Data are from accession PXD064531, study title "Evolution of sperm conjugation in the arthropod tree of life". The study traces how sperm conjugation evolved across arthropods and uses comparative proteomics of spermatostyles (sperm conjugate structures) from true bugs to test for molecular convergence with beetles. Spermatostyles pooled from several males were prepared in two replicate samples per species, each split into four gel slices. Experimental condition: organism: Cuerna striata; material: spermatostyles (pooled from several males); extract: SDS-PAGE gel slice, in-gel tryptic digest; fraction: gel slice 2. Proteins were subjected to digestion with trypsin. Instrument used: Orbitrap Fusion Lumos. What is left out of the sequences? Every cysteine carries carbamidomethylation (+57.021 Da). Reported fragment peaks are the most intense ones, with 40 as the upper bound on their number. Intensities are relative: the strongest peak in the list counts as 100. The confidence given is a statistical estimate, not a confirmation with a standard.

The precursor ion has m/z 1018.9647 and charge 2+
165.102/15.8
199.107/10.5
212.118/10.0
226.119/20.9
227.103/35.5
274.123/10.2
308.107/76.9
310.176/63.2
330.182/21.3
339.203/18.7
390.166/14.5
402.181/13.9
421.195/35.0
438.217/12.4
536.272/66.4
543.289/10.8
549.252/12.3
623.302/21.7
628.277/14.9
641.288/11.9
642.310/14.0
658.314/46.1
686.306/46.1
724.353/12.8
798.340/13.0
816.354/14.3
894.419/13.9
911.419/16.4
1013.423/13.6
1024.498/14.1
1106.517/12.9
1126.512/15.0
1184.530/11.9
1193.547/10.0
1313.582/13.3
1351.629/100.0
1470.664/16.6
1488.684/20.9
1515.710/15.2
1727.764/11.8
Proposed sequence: FCLQHPQLCETSPEYK
Chance of being right: 99%
Modified residues: only the fixed ones | Calculated mass: 2035.9132 Da | Matched intensity: 81% | Cleavages seen: 11 of 15 | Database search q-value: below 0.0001 | Measured neutral mass: 2035.915 Da | Residues whose order the peaks leave open: F1-C2, P6-Q7, P13-E14, Y15-K16
Fragment annotation: 199.107 -> int(PE-CO), 226.119 -> int(PQ), 227.103 -> int(PE), 274.123 -> int(CL), 308.107 -> b2+, 310.176 -> y2+, 339.203 -> int(PQL), 390.166 -> int(PEY), 402.181 -> int(CLQ), 421.195 -> b3+, 536.272 -> y4+, 549.252 -> b4+, 623.302 -> y5+, 628.277 -> int(PQLCE), 658.314 -> a5+, 686.306 -> b5+, 724.353 -> y6+, 911.419 -> b7+, 1013.423 -> y8+, 1024.498 -> b8+, 1126.512 -> y9+, 1184.530 -> b9+, 1313.582 -> b10+, 1351.629 -> y11+, 1470.664 -> y12-H2O+, 1488.684 -> y12+, 1727.764 -> b14+